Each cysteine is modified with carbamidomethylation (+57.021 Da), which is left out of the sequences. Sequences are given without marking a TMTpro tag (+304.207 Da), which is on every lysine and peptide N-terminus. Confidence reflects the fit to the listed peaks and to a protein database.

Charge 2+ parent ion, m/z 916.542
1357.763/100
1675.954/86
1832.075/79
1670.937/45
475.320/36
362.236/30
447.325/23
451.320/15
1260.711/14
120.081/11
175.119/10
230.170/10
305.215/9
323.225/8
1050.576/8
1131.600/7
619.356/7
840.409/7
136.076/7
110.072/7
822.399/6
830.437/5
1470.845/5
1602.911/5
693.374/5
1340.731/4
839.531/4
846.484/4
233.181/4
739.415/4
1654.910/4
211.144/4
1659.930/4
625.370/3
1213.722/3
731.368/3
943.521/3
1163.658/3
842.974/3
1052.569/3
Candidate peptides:
* GLPPLGFLNPALYR: near certain, 99%
Share of listed intensity explained: 61%
From protein: Tripeptidyl-peptidase 1 (TPP1, A0A9F3QV83)
Protein's organism: Python bivittatus
Precursor neutral mass: 1831.069 Da
Residues whose order the peaks leave open: L8-N9, P10-Y13
Peak assignments: 1357.763 -> y12, 1832.075 -> prec, 475.320 -> b2, 362.236 -> b1, 447.325 -> a2, 1260.711 -> y11, 120.081 -> immonium F, 175.119 -> y1, 305.215 -> tag ion, 1050.576 -> y9, 619.356 -> y5, 136.076 -> immonium Y, 1470.845 -> y13, 1340.731 -> y12-NH3, 839.531 -> b6, 846.484 -> y7, 211.144 -> internal-LP, 625.370 -> internal-PPLGFL, 1213.722 -> b9, 1163.658 -> y10

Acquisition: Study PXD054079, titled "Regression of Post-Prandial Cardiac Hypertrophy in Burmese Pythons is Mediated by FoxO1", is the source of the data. Source organism: Python bivittatus. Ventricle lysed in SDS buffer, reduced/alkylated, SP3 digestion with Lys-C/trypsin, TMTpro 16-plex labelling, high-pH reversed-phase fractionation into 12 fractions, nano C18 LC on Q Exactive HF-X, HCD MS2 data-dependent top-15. Sample details: material: heart ventricle tissue; mixed: pooled feeding timepoints (TMT multiplex). The peptides result from digestion with trypsin. Source instrument: Q Exactive HF-X. Processing: isotope clusters collapsed and converted to charge 1; other peaks left as measured.